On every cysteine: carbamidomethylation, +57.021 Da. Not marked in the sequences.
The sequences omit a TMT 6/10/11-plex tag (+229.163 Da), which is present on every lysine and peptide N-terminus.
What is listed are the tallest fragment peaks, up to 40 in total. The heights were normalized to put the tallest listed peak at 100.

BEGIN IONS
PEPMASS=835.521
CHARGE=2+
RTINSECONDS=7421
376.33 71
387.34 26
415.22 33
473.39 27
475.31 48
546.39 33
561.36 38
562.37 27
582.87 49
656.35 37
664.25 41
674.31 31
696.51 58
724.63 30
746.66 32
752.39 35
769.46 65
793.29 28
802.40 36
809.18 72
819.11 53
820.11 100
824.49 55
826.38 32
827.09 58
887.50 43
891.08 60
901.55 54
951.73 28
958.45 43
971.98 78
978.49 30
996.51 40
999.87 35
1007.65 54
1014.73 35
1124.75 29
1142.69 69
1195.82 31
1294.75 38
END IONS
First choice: NAIQIVQQAVK
Estimated probability: 99%
Other possibilities: none close
Mods: only the fixed ones; Calculated monoisotopic mass: 1669.0292 Da; Intensity explained: 41%; Backbone bonds with an ion: 9 of 10; Source protein: Kinesin-like protein KIF14 (KIF14, Q15058); Organism: Homo sapiens; Measured neutral mass: 1669.027 Da
Peak identities:
376.33 → y1
475.31 → y2
546.39 → y3
674.31 → y4
802.40 → y5
901.55 → y6
1014.73 → y7
1142.69 → y8
415.22 → b2
656.35 → b4
769.46 → b5
996.51 → b7
1124.75 → b8
1195.82 → b9
1294.75 → b10
978.49 → b7-H2O
387.34 → a2
826.38 → precursor-H2O++

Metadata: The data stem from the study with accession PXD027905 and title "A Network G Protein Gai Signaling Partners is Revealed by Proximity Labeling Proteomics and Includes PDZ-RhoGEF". Species sampled: Homo sapiens. Proteolysis: trypsin. Fragmentation by CID; spectra measured on Orbitrap Fusion. MS2 resolution: low (0.5 m/z tolerance).